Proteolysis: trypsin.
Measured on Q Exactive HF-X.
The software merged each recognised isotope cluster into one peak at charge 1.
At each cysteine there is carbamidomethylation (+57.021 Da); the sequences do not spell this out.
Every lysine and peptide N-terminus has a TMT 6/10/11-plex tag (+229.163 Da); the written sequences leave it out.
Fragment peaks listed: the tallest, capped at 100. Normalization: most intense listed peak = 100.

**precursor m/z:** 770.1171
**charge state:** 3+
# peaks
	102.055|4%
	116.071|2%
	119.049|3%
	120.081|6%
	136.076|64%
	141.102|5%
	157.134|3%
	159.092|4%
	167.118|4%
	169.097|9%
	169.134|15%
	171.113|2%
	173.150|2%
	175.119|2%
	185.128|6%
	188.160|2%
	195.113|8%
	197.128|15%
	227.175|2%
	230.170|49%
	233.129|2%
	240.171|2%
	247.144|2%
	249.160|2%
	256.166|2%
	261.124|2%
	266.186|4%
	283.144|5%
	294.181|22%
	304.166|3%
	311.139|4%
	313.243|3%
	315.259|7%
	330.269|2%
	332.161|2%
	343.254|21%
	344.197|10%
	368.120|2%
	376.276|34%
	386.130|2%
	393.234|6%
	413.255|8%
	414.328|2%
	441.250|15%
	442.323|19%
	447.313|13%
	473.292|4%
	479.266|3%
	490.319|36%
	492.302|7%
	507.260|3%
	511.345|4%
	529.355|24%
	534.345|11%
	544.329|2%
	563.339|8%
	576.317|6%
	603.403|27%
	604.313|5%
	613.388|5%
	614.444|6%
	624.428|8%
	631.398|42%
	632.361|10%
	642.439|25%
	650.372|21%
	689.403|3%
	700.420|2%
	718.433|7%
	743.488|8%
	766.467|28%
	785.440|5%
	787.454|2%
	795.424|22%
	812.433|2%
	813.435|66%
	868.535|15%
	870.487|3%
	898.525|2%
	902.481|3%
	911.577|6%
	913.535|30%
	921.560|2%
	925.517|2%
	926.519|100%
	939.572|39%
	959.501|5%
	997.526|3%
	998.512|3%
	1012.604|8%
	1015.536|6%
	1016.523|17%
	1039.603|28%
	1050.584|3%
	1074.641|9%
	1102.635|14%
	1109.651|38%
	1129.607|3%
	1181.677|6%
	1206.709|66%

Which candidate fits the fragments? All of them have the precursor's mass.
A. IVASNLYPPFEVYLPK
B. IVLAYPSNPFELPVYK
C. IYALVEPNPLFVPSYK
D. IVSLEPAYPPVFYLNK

Option: D; peptide: IVSLEPAYPPVFYLNK. Matched b and y ions per candidate: 3 for A, 3 for B, 2 for C and 15 for D.

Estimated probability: 0.99
Fragment ions: 102.055 -> Imm-E, 120.081 -> Imm-F, 136.076 -> Imm-Y, 141.102 -> internal PA-CO, 167.118 -> internal PP-CO, 169.097 -> internal PA, 169.134 -> internal PV-CO, 195.113 -> internal PP, 197.128 -> internal PV, 230.170 -> whole tag, 233.129 -> internal YP-CO, 247.144 -> internal VF, 261.124 -> internal YP, 283.144 -> internal FY-CO, 294.181 -> internal PPV, 311.139 -> internal FY, 315.259 -> a(1), 332.161 -> internal PAY, 343.254 -> b(1), 344.197 -> internal PVF, 376.276 -> y(1), 414.328 -> a(2), 441.250 -> internal PPVF, 442.323 -> b(2), 473.292 -> y(2)-NH3, 490.319 -> y(2), 507.260 -> internal PVFY, 511.345 -> b(3)-H2O, 529.355 -> b(3), 603.403 -> y(3), 604.313 -> internal PPVFY, 614.444 -> a(4), 624.428 -> b(4)-H2O, 642.439 -> b(4), 766.467 -> y(4), 868.535 -> b(6), 911.577 -> a(7), 913.535 -> y(5), 921.560 -> b(7)-H2O, 939.572 -> b(7), 1012.604 -> y(6), 1074.641 -> a(8), 1102.635 -> b(8), 1109.651 -> y(7), 1181.677 -> b(9)-H2O, 1206.709 -> y(8)